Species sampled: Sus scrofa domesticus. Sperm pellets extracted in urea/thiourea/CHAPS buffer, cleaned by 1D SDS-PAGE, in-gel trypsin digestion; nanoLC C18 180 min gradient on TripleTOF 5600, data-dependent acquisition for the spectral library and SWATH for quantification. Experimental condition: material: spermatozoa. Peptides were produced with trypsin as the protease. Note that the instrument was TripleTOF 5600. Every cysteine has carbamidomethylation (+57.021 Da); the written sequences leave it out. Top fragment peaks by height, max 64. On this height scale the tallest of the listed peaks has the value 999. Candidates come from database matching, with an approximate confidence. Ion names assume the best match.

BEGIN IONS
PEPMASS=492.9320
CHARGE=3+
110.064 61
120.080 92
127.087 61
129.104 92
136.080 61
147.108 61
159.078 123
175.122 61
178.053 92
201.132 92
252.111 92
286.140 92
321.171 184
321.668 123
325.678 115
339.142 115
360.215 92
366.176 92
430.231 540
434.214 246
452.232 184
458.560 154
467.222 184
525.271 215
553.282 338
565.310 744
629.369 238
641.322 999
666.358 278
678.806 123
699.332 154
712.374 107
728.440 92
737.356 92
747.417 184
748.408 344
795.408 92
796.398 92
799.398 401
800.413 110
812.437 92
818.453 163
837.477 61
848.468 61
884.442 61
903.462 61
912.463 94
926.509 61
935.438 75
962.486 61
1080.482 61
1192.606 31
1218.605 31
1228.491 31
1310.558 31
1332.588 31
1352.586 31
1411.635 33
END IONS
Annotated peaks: 430.231 = y4, 641.322 = y6 +PN, 321.171 = y6^2, 712.374 = y7 +A, 799.398 = y8 +S, 912.463 = y9 +L, 252.111 = b2 +NH, 339.142 = b3 +S, 452.232 = b4 +I, 565.310 = b5 +I, 129.104 = y1-18, 434.214 = b4-18, 747.417 = b7-18, 748.408 = b7-17, 818.453 = b8-18, 159.078 = internal SA
Proposed peptide: NHSIILSAPNPEGK
Estimated probability: 99%
Modified residues: none; Formula: C64H105N19O21; Bonds covered: 8 of 13; Neutral mass: 1475.774 Da; Order not shown by the fragments: N1-H2, P9-N10, P11-K14